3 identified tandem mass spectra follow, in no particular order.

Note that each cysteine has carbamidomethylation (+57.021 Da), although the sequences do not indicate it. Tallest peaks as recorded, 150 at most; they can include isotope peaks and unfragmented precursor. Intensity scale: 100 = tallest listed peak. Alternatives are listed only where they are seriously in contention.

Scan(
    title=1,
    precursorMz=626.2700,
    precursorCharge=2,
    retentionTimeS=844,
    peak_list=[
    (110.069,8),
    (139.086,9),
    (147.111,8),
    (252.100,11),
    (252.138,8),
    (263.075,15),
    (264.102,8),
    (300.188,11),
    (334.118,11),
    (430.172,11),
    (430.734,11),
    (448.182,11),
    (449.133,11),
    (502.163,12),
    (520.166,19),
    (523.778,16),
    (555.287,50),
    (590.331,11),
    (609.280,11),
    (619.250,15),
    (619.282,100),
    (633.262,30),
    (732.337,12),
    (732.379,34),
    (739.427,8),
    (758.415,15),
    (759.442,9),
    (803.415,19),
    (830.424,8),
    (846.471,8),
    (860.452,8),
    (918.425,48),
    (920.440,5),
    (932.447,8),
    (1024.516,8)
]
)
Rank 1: ADM[+15.9949]DALPM[+15.9949]AER
ID confidence: good, 90%
Theoretical neutral mass: 1250.5271 Da; Matched intensity: 60%; Cleavages seen: 4 of 10; Observed mass: 1250.525 Da; Order not fixed by the main ion series: A1-M3, P7-R11
Fragment matches: DM[+15.9949] internal = 263.08, b3 = 334.12, b4 = 449.13, b5-H2O = 502.16, b5 = 520.17, y5-CH4SO = 555.29, y5 = 619.28, b6 = 633.26, y6 = 732.38, y7 = 803.42, y8 = 918.43

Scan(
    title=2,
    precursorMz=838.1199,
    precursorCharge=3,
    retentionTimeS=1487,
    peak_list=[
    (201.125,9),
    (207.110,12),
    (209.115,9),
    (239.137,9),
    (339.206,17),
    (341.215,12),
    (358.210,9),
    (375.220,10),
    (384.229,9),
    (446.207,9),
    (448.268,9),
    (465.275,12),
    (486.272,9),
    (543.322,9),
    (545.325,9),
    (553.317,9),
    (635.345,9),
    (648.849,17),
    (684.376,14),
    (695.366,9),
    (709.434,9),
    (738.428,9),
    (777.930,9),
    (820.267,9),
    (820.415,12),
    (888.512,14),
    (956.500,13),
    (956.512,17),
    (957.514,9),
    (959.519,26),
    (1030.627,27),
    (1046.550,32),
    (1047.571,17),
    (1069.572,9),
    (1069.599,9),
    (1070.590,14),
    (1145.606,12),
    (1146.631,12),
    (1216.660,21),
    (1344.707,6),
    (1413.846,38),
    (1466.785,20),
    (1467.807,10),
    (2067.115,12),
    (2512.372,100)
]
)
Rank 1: VPDRYPEVIVQAVSADDIVSAIR
ID confidence: good, 90%
Theoretical neutral mass: 2511.3333 Da; Matched intensity: 53%; Cleavages seen: 10 of 22; Observed mass: 2511.338 Da; Order not fixed by the main ion series: V1-V8, D16-I18, S20-R23
Fragment matches: IVQ internal = 341.22, y5 = 545.33, b11^2 = 648.85, b12^2 = 684.38, y8 = 888.51, b8 = 956.50, b8 13C = 957.51, y9 = 959.52, y10 = 1046.55, y10 13C = 1047.57, b9 = 1069.57, y11 = 1145.61, y12 = 1216.66, y13 = 1344.71, b13 = 1466.79, b13 13C = 1467.81, b19 = 2067.12, parent = 2512.37

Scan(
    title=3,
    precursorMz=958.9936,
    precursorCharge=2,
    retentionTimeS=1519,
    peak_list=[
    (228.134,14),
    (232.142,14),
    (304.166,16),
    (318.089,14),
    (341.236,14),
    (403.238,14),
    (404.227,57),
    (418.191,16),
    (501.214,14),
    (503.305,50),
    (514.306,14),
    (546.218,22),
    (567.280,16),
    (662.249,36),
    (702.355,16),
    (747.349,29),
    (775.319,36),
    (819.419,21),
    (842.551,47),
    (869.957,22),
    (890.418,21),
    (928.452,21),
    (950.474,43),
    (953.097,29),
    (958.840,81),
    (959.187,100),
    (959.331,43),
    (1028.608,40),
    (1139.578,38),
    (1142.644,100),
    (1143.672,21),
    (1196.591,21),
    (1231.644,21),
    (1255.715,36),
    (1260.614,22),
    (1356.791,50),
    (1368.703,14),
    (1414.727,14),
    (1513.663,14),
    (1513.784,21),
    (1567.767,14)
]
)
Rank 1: LDDGCTINADLLLVATGR
ID confidence: good, 90%
Theoretical neutral mass: 1915.9673 Da; Matched intensity: 46%; Cleavages seen: 8 of 17; Observed mass: 1915.973 Da; Order not fixed by the main ion series: L1-C5, A9-D10, A15-T16, G17-R18
Fragment matches: IN internal = 228.13, y2 = 232.14, y4 = 404.23, y5 = 503.31, b6 = 662.25, b7 = 775.32, y8 = 842.55, parent-NH3^2 = 950.47, y10 = 1028.61, y11 = 1142.64, y12 = 1255.72, y13 = 1356.79, b13 = 1414.73, b14 = 1513.78, b15-NH3 = 1567.77

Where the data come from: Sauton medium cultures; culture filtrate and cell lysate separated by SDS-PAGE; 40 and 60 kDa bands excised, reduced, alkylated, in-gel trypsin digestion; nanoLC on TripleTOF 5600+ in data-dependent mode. Digestion: trypsin. Acquisition instrument: TripleTOF 5600.